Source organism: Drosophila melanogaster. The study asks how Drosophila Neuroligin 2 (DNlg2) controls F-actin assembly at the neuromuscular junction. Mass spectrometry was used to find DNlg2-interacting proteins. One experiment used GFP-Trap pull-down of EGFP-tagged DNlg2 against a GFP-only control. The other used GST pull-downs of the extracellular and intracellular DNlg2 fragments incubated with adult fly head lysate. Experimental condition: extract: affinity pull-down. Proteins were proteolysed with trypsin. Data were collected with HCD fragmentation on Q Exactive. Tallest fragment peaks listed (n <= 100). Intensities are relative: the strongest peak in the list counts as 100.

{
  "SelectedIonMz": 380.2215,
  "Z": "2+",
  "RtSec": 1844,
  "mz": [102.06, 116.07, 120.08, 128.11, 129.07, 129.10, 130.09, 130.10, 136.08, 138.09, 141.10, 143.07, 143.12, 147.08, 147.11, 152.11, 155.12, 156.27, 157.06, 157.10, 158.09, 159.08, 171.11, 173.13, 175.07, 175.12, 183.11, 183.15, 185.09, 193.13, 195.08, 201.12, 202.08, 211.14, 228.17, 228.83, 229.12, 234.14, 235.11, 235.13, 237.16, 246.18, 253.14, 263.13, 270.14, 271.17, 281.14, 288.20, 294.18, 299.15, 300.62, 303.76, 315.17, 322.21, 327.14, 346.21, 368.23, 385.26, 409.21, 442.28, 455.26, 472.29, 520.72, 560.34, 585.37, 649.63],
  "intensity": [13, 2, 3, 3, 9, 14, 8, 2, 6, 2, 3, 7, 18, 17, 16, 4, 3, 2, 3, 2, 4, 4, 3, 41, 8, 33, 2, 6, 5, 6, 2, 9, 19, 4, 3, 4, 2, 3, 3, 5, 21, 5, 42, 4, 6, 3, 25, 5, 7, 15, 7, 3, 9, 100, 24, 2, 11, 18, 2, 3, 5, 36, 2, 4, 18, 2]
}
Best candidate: SSLSPLR, 99%
PTMs: none
Elemental formula: C32H58N10O11
Calculated mass: 758.4287 Da
Precursor error: -0.3 ppm
Organism: Drosophila melanogaster
Residues whose order the peaks leave open: none
Assignments:
175.12: y1
288.20: y2
385.26: y3
472.29: y4
585.37: y5
175.07: b2
158.09: y1-NH3
271.17: y2-NH3
368.23: y3-NH3
455.26: y4-NH3
157.06: b2-H2O
270.14: b3-H2O
147.08: a2